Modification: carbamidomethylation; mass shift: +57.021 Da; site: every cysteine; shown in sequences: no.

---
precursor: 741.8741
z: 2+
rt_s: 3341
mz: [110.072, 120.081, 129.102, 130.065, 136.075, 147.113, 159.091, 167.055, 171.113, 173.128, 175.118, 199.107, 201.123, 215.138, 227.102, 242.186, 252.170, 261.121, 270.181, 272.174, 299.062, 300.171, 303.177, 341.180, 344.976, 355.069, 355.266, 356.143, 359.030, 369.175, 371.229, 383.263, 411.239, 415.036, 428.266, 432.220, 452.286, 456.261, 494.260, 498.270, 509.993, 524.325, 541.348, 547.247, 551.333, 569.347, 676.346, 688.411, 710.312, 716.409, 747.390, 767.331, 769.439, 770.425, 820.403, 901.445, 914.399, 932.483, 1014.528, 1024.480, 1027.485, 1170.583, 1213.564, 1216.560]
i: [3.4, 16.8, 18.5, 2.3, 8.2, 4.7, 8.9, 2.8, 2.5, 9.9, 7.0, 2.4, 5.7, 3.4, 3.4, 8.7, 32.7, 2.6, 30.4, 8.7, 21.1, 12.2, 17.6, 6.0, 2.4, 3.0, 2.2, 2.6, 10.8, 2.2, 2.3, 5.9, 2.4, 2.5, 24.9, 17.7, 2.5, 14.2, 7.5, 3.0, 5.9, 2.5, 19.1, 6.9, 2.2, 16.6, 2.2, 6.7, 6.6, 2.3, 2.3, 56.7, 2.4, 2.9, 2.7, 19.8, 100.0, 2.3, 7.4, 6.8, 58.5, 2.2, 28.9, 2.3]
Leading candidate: RLWLFGYDEQR
Est. probability: 90%
Alternative assignments: none
Modifications: none; Precursor mass error: -5.3 ppm; Species: Homo sapiens; Measured neutral mass: 1481.734 Da; Stretches of unproven order: R1-L2
Peak identities: {"120.081": "imm(F)", "136.075": "imm(Y)", "159.091": "imm(W)", "175.118": "y1", "272.174": "internal LW-CO", "300.171": "internal LW", "303.177": "y2", "432.220": "y3", "547.247": "y4", "710.312": "y5", "767.331": "y6", "914.399": "y7", "1027.485": "y8", "1213.564": "y9"}

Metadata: The sample is from Homo sapiens. Fragment ions were generated by HCD.